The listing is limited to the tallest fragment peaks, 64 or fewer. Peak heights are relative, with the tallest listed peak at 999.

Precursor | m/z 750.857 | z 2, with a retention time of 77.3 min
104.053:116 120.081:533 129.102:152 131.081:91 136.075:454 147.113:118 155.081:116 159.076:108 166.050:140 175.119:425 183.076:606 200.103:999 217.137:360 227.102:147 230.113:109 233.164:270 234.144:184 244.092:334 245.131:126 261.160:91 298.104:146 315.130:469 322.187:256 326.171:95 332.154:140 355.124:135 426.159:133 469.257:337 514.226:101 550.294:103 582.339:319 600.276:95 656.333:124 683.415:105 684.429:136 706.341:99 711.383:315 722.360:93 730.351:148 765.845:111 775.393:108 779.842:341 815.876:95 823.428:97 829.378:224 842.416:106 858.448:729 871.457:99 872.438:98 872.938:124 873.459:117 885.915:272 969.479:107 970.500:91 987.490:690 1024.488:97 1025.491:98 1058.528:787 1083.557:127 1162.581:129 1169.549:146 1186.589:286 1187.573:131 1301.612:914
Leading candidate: AQDQAEFELFFR
How sure: 0.99
Not ruled out: none in contention
Calculated monoisotopic mass: 1499.7045 Da; Matched intensity: 61%; Backbone bonds with an ion: 10 of 11; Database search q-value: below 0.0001; Precursor neutral mass: 1499.699 Da; Residues the ladder does not order: A1-Q2
Assignments:
200.103: b2
1301.612: y10
1058.528: y8
858.448: y6
987.490: y7
183.076: b2-NH3
120.081: immonium F
315.130: b3
175.119: y1
469.257: y3
244.092: internal QD
582.339: y4
711.383: y5
1186.589: y9
233.164: internal LF-CO
322.187: y2
1169.549: y9-NH3
298.104: b3-NH3
426.159: b4-NH3
969.479: y7-H2O
514.226: b5
706.341: y11-H2O^2
261.160: internal LF

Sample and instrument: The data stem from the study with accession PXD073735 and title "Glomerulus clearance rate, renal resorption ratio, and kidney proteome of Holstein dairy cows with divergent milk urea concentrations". Sample organism: Bos taurus. Sample conditions: strain: German Holstein; material: kidney cortex and medulla; medium: total mixed ration, 15% crude protein. Cleavage enzyme: trypsin. Note that the instrument was Q Exactive HF.